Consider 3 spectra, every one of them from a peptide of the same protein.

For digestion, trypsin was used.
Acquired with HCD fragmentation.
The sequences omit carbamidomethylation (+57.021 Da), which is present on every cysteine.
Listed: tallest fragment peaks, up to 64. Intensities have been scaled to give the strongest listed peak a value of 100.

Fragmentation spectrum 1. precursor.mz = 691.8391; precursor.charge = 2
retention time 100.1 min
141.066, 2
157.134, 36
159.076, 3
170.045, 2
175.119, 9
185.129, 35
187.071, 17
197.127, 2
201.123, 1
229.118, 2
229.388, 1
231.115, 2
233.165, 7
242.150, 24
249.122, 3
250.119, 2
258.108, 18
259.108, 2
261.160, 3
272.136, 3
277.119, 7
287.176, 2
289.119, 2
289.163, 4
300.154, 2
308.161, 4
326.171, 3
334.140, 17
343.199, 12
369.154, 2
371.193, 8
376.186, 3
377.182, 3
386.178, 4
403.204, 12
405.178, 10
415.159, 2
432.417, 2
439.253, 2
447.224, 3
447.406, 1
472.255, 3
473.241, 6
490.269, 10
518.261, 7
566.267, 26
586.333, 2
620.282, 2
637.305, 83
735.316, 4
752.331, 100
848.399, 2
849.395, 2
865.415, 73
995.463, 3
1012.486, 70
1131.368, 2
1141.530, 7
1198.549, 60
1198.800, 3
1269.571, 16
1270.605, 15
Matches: {"LAGEFLDAYNNR": 0.99}
Peaks accounted for:
* 175.119 = y1
* 289.163 = y2
* 403.204 = y3
* 566.267 = y4
* 637.305 = y5
* 752.331 = y6
* 865.415 = y7
* 1012.486 = y8
* 1141.530 = y9
* 1198.549 = y10
* 1269.571 = y11
* 185.129 = b2
* 242.150 = b3
* 371.193 = b4
* 518.261 = b5
* 272.136 = y2-NH3
* 386.178 = y3-NH3
* 620.282 = y5-NH3
* 995.463 = y8-NH3
* 157.134 = a2
* 343.199 = a4
* 490.269 = a5
* 159.076 = internal GE-CO
* 187.071 = internal GE
* 201.123 = internal LD-CO
* 229.118 = internal LD
* 233.165 = internal FL-CO
* 249.122 = internal EF-CO
* 258.108 = internal AGE
* 259.108 = internal EF-H2O
* 261.160 = internal FL
* 277.119 = internal EF
* 300.154 = internal LDA
* 334.140 = internal GEF
* 376.186 = internal FLD
* 405.178 = internal AGEF
* 447.224 = internal GEFL

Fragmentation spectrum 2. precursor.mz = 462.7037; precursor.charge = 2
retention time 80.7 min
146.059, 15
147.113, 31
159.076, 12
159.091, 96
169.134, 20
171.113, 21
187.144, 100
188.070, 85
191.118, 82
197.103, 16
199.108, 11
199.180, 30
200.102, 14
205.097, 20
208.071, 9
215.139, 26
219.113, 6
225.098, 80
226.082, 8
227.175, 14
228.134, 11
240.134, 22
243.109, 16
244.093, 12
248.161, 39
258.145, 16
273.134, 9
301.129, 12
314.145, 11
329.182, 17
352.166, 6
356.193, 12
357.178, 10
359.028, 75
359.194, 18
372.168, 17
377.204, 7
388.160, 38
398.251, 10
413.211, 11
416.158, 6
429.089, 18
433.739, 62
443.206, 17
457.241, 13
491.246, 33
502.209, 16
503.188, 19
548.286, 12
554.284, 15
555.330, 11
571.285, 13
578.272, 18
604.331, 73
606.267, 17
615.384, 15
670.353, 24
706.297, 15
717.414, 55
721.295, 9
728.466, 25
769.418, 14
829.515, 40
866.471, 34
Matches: {"AFSHYNW": 0.85}
Peaks accounted for:
* 205.097 = y1
* 706.297 = y5
* 219.113 = b2
* 443.206 = b4
* 606.267 = b5
* 301.129 = y2-H2O
* 191.118 = a2
* 578.272 = a5
* 159.091 = imm W
Another precursor seems to contribute: ASVAQNVILNETK (3+), giving y1 147.113, b2 159.076, y2 248.161, b3 258.145, b4 329.182, y3 377.204, b5 457.241, y4 491.246, b6 571.285, y5 604.331, b7 670.353, y6 717.414

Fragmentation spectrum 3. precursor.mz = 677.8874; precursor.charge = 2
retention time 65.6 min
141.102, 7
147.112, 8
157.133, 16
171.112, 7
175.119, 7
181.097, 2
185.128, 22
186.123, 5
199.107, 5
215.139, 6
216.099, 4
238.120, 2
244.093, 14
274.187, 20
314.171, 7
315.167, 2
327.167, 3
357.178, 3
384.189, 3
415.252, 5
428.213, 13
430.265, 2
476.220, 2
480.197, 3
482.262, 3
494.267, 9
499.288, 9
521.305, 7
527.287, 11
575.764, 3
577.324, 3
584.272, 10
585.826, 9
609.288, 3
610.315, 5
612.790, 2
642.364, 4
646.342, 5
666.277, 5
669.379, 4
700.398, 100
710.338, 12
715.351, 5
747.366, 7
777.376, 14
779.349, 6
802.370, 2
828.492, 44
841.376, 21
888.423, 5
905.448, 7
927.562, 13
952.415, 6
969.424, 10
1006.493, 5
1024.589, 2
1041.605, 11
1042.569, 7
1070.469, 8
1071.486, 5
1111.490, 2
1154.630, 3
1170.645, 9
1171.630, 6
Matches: {"ALENVKPSIEVR": 0.99}
Peaks accounted for:
* 175.119 = y1
* 274.187 = y2
* 700.398 = y6
* 828.492 = y7
* 927.562 = y8
* 1041.605 = y9
* 521.305 = y9++
* 1170.645 = y10
* 585.826 = y10++
* 642.364 = y11++
* 185.128 = b2
* 314.171 = b3
* 428.213 = b4
* 527.287 = b5
* 499.288 = y4-NH3
* 157.133 = a2
* 669.379 = precursor-NH3++
* 216.099 = internal EN-CO
* 244.093 = internal EN
* 357.178 = internal LEN

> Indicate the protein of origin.
Small ribosomal subunit protein uS7 (rpsG, Q6MJ12, Bdellovibrio bacteriovorus).

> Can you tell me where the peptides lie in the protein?
ALENVKPSIEVR (66-77), LAGEFLDAYNNR (121-132), AFSHYNW (151-157).

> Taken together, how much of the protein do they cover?
Together they cover 31 out of 157 residues (20%).